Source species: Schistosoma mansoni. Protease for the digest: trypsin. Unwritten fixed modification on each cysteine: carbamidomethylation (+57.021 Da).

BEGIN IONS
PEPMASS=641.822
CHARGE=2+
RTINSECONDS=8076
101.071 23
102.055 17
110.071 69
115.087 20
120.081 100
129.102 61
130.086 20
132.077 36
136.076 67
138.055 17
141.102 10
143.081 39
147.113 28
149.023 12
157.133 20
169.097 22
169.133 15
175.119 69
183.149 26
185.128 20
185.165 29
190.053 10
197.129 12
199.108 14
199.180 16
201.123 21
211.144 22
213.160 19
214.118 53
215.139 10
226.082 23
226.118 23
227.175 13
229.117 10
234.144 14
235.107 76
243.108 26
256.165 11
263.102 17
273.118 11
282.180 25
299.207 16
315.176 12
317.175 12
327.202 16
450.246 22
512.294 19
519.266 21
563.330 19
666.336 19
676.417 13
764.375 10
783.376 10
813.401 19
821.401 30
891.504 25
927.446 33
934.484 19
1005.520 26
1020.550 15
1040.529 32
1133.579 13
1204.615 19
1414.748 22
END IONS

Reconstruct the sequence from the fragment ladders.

The 2+ precursor at m/z 641.822 corresponds to a neutral mass of 1281.629 Da.

Starting from water plus a proton (19.018), the y series reads from the C-terminus:
y1 175.119: +156.101 = R
y ion 519.266: +344.147 = an open gap
y ion 666.336: +147.070 = F
y ion 813.401: +147.065 = F
y ion 927.446: +114.045 = N
y ion 1040.529: +113.083 = L/I
Step from the final y ion to the whole peptide (MH+): 242.11 = possibly E + L/I, or N + Q

b ladder from the N-terminus, baseline proton = 1.007:
b2 243.108: +242.101 = possibly N + Q
b ion 764.375: +521.267 = an open gap
b ion 821.401: +57.026 = G
Mass difference, last b ion to MH+ minus H2O: 443.23 = an open gap

Given the precursor mass, the b ion at 821.401 and the y ion at 175.119 break bonds that are 287.12 apart: possibly M + R, or T + W

These steps get as far as [gap 242.101]LNFFG[gap 287.12]R, leaving the gaps open. Mass does not tell L from I, so L stands for either.

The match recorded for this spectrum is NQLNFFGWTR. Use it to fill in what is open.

Gap 242.101 -> NQ (242.102)
Gap 287.12 -> WT (287.127)
The peptide's calculated mass is 1281.625 Da.

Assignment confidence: 99%
Peak labels: imm F 120.081, y1 175.119, y7 927.446, y8 1040.529, b7 821.401, b2 243.108, imm Q 101.071, b2-NH3 226.082, y4 519.266, y6 813.401, y5 666.336, b6 764.375